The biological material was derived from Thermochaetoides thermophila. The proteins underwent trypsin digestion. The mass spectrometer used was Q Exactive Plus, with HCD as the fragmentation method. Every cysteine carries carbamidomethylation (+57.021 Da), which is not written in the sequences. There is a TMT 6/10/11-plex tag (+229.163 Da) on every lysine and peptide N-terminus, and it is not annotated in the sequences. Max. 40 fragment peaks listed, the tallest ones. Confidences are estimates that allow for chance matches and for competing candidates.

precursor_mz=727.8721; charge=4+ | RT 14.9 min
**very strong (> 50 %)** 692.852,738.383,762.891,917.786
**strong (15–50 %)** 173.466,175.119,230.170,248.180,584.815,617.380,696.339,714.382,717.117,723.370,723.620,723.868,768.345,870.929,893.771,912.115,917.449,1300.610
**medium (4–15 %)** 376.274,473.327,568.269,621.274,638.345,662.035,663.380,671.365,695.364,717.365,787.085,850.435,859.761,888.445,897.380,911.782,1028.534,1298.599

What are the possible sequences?
TSYDKDTDGKNVEFAGCSAR
Assignment confidence: confident

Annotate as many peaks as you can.
692.852 is b8(2+); 762.891 is y12(2+); 738.383 is y16(3+); 723.620 is p-17(4+); 870.929 is y14(2+); 230.170 is intact tag; 696.339 is b4; 723.868 is p-17(4+) isotope; 714.382 is b13(3+); 584.815 is b6(2+); 912.115 is b19(3+); 175.119 is y1; 768.345 is y7; 723.370 is p-18(4+); 638.345 is b11(3+); 888.445 is b18(3+); 787.085 is b15(3+); 671.365 is b12(3+); 897.380 is y8; 621.274 is y6

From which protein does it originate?
L-type lectin-like domain-containing protein (CTHT_0023750, G0S517, Chaetomium thermophilum), residues 159 to 178.

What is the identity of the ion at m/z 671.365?
You are looking at b12(3+) at m/z 671.365, which corresponds to the first 12 residues (TSYDKDTDGKNV), charge 3+.

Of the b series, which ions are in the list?
b4, b6, b8, b11, b12, b13, b15, b18 and b19.

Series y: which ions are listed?
y1, y6, y7, y8, y12, y14 and y16.